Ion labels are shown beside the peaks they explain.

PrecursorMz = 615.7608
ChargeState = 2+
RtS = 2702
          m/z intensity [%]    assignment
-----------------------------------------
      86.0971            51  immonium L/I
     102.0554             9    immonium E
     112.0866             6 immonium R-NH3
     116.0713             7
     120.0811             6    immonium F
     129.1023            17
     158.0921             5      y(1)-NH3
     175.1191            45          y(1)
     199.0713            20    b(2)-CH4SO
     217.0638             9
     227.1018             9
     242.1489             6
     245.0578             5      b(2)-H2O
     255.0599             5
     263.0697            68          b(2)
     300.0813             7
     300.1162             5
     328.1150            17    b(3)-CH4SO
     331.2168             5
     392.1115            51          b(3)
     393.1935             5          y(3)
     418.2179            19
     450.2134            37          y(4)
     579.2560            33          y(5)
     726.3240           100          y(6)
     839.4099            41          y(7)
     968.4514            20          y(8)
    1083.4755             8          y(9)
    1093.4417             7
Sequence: M(+15.99)DEIFEGSMR
Reliability: 99%
Modified residues: oxidation on M1
Calculated monoisotopic mass: 1229.5057 Da
Precursor error: +1.1 ppm
Share of listed intensity explained: 85%
Backbone bonds with an ion: 8 of 9
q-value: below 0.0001
Measured neutral mass: 1229.507 Da

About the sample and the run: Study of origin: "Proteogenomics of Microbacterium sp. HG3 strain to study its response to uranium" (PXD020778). The sample was obtained from Microbacterium sp. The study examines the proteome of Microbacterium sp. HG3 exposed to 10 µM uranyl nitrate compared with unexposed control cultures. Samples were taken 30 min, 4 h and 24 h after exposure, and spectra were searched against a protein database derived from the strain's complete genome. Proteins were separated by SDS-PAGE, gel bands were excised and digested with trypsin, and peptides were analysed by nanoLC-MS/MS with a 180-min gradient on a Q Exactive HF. Protein cleavage by trypsin. The instrument was Q Exactive HF.